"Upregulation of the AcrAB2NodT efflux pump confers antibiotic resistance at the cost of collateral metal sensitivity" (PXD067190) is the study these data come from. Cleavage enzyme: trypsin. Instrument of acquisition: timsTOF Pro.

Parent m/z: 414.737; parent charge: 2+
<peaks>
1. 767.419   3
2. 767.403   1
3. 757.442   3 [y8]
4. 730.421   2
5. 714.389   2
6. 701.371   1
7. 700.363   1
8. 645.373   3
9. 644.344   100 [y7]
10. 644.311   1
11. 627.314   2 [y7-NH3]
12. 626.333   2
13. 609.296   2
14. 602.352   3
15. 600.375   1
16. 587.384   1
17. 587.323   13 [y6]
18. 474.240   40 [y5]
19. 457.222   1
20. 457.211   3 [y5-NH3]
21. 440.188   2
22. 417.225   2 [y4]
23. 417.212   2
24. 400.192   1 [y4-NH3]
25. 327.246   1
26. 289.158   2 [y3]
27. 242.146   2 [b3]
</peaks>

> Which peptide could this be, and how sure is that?
ALGLGQGGR
Confidence in the match: very strong
Other candidates: nothing close

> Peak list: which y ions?
y3, y4, y5, y6, y7 and y8.

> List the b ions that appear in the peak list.
b3.

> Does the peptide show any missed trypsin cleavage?
It has none.

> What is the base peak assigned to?
That peak, m/z 644.344, is y7: the last 7 residues (GLGQGGR), charge 1+.